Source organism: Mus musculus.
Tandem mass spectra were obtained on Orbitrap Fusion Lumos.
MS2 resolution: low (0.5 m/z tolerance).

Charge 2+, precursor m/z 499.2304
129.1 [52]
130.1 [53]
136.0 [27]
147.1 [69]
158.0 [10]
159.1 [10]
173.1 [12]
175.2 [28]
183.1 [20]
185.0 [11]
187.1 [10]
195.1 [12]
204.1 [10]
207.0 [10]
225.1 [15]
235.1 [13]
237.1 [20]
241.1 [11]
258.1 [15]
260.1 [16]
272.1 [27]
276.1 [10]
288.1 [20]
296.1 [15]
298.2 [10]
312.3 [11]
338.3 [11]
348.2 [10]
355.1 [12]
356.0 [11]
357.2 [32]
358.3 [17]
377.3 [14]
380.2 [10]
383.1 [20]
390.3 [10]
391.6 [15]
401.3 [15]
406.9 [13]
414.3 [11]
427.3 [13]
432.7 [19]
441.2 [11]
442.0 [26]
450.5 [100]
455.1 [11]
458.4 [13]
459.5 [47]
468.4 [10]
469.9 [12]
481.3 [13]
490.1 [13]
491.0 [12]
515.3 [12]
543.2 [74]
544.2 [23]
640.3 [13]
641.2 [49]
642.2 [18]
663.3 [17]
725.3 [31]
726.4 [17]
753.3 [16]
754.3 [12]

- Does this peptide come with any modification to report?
  Affirmative: phosphorylation on S3.

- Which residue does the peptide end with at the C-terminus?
  K, lysine.

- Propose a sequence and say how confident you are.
  RMS[+79.9663]GEPIK
Probability correct: 0.99

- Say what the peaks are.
  y1 +K: 147.1
y5: 543.2
b2 +RM: 288.1
b3 +S[+79.9663]: 455.1
b5 +GE: 641.2
b4-H3PO4: 414.3
b6-H3PO4: 640.3
b7-H3PO4: 753.3
a1: 129.1
y2 or a2: 260.1
y3 or b3-H3PO4: 357.2
p-H3PO4²⁺: 450.5
p-H2O²⁺: 490.1
y5 iso1: 544.2
b5 iso1: 642.2

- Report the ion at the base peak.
  That peak, m/z 450.5, is p-H3PO4²⁺: the whole peptide after loss of phosphoric acid.

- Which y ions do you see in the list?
  y1 and y5.

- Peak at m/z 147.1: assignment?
  The identity of the m/z 147.1 peak is y1: the last residue (K), charge 1+.

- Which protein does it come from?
  Regulation of nuclear pre-mRNA domain-containing protein 2 (Rprd2, Q6NXI6), residues 1115 to 1122.